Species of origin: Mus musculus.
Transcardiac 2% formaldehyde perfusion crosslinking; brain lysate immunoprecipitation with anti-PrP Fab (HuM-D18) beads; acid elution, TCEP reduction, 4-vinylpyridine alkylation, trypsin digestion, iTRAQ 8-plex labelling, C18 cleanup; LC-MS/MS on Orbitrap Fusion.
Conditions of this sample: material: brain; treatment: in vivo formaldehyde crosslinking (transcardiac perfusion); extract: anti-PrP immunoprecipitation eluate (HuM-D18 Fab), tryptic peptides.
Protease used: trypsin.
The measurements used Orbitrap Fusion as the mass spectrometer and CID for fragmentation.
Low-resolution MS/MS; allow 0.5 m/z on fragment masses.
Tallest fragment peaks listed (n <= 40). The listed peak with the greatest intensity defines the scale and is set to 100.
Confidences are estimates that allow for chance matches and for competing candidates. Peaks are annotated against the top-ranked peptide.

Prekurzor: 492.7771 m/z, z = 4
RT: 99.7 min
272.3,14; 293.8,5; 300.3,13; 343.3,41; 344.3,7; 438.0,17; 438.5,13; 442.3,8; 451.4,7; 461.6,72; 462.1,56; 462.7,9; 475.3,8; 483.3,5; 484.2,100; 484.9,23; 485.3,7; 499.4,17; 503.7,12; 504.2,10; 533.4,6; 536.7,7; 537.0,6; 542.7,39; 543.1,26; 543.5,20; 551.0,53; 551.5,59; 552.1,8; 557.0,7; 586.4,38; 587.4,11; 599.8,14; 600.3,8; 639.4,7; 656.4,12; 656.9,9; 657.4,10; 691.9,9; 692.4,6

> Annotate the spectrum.
272.3,a2
293.8,y6^2
300.3,b2
343.3,y3
442.3,y4
499.4,y5
586.4,y6
587.4,y6+i
599.8,b7^2
639.4,y7-H2O
656.4,b8^2
691.9,b9^2

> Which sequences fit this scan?
#1 WIYDTSK(itraq8)LASGVPAR, very high, 99%

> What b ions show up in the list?
b2, b7, b8 and b9.

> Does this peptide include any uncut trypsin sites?
Missed cleavage count: 1; located after K7.

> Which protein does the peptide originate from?
Ig kappa chain V-VI region NQ2-48.2.2 (P04941), residues 46 to 60 (shared; other genes: 6).

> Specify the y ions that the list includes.
y3, y4, y5 and y6.